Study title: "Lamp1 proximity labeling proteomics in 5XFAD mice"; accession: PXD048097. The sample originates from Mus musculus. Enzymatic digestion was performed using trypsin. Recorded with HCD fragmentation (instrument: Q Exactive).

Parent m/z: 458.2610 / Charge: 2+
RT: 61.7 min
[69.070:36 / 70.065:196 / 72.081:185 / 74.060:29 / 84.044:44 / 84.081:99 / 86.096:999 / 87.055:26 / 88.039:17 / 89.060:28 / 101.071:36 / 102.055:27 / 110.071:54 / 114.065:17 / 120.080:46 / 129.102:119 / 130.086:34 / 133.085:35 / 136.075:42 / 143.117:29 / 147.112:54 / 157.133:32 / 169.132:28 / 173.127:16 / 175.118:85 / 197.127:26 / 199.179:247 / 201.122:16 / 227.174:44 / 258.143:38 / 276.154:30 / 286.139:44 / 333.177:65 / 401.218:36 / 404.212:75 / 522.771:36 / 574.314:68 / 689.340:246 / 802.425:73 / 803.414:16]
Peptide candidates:
  IIDGLAGEK (prob. 0.99)
Modified residues: none | Calculated mass: 914.5073 Da | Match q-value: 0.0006 | Protein: von Willebrand factor A domain-containing protein 8 (Vwa8, Q8CC88) | Protein positions: 1684-1692 | Taxon: Mus musculus | Order taken from the database: G4-L5
Fragment assignments: 147.112 [y1 +K] | 276.154 [y2 +E] | 333.177 [y3 +G] | 404.212 [y4 +A] | 574.314 [y6 +GL] | 689.340 [y7 +D] | 802.425 [y8 +I] | 227.174 [b2 +II] | 129.102 [y1-H2O] | 130.086 [y1-NH3] | 258.143 [y2-H2O] | 199.179 [a2] | 286.139 [int IDG] | 84.044 [imm(E-H2O)] | 84.081 [imm(K-NH3)] | 86.096 [imm(L/I)] | 88.039 [imm(D)] | 102.055 [imm(E)]